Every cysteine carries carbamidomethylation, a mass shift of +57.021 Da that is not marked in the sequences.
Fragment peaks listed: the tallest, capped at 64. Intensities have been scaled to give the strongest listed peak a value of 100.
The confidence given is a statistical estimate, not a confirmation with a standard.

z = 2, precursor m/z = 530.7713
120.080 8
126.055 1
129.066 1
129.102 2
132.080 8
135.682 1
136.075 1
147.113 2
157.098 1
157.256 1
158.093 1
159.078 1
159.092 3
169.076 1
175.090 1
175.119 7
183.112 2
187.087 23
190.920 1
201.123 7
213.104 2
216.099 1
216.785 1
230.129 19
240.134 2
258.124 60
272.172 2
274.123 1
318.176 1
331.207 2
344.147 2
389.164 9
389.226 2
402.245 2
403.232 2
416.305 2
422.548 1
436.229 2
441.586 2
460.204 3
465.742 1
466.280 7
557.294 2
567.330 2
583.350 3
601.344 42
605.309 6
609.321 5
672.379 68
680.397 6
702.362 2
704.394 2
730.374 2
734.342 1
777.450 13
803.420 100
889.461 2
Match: AWMAAGAAGVR (very high)
PTMs: none
Elemental formula: C46H73N15O12S
Theoretical neutral mass: 1059.5284 Da
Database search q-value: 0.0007
Protein match: alpha-glucosidase (LOC113492491, A0A7E5VBV1)
Protein positions: 319-329
Taxon: Trichoplusia ni
Explained peaks:
120.080 8 none
126.055 1 none
129.066 1 int(AG)
129.102 2 int(GV-CO)
132.080 8 none
135.682 1 none
136.075 1 none
147.113 2 none
157.098 1 int(GV)
157.256 1 none
158.093 1 y(1)-NH3
159.078 1 none
159.092 3 imm(W)
169.076 1 none
175.090 1 none
175.119 7 y(1)
183.112 2 none
187.087 23 none
190.920 1 none
201.123 7 none
213.104 2 none
216.099 1 none
216.785 1 none
230.129 19 a(2)
240.134 2 none
258.124 60 b(2)
272.172 2 none
274.123 1 int(MAA)
318.176 1 none
331.207 2 y(3)
344.147 2 none
389.164 9 b(3)
389.226 2 none
402.245 2 y(4)
403.232 2 none
416.305 2 none
422.548 1 none
436.229 2 none
441.586 2 none
460.204 3 b(4)
465.742 1 none
466.280 7 none
557.294 2 none
567.330 2 none
583.350 3 none
601.344 42 y(7)
605.309 6 none
609.321 5 none
672.379 68 y(8)
680.397 6 none
702.362 2 none
704.394 2 none
730.374 2 none
734.342 1 none
777.450 13 none
803.420 100 y(9)
889.461 2 none

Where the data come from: The study covers Spodoptera frugiperda and Trichoplusia ni. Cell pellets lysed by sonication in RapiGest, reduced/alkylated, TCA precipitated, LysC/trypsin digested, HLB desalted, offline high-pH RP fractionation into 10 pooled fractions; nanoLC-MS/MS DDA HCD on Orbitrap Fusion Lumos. Conditions of this sample: strain: High Five; material: cells; extract: tryptic peptides, high pH reversed-phase prefractionated; method: MaxQuant Andromeda peak list, HCD FTMS. For digestion, trypsin was used. The peak lists were processed by MaxQuant, which moves fragments of known charge to their 1+ m/z.